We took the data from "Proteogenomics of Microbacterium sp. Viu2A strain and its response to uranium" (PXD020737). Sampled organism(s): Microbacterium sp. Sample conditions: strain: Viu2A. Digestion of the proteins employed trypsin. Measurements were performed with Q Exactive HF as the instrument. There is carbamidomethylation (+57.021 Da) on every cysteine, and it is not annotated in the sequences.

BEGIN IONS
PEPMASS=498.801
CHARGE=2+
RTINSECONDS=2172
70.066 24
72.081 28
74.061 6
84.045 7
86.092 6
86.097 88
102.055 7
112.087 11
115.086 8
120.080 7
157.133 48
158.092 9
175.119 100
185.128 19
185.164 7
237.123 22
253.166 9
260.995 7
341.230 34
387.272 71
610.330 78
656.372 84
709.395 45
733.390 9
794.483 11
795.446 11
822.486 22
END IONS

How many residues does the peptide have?
9 residues.

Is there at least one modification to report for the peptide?
No, there is none to report.

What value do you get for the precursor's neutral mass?
First m/z − 1.00728, then × 2: 995.587 Da.

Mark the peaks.
y1 = 175.119, y3 = 387.272, y6 = 656.372, b2 = 185.128, b3 = 341.230, b6 = 610.330, b7 = 709.395, b8 = 822.486, y1-NH3 = 158.092, y7-NH3 = 795.446, a2 = 157.133, a8 = 794.483, imm(P) = 70.066, imm(V) = 72.081, imm(L/I) = 86.097, imm(R-NH3) = 112.087

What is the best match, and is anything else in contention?
ALRPGDVIR, probability 99%